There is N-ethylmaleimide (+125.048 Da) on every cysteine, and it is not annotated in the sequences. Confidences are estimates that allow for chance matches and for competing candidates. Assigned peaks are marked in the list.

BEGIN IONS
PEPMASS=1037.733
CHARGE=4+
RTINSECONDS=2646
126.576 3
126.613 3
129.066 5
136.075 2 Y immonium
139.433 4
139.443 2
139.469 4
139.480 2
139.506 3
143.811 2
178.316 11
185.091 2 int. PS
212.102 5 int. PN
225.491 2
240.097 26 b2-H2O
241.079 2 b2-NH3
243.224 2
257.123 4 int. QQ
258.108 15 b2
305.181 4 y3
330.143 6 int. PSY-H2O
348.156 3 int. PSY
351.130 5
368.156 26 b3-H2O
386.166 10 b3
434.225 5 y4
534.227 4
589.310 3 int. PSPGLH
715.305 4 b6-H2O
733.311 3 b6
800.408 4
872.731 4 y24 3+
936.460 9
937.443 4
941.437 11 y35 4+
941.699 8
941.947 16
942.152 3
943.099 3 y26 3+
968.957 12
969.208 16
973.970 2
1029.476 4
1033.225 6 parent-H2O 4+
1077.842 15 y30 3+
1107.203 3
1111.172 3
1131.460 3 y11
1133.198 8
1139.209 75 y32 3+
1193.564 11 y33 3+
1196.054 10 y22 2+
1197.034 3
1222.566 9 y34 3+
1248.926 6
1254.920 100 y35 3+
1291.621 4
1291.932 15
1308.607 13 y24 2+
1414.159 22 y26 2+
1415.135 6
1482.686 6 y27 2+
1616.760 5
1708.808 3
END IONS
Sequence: EQQPSYPSPGLHPNPQPNSQRPPFAQHSSSSFSDESAK - very likely, 90%
Modified residues: none; Molecular formula: C179H263N53O62; Monoisotopic mass: 4146.9056 Da; Explained intensity: 69%; Cleavages seen: 13 of 37; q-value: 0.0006; Measured neutral mass: 4146.903 Da; Stretches of unproven order: E1-Q2, P7-S8, P9-L11, P13-N14, P15-Q16, P17-H27, S28-D34, S36-K38

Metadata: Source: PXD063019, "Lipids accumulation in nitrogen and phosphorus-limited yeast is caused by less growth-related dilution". The study covers Yarrowia lipolytica and Rhodotorula toruloides. Sample conditions: strain: IFO0880; material: cells; method: label-free data-dependent acquisition, Orbitrap Fusion Lumos. Enzyme used for proteolysis: trypsin. Fragmented using HCD.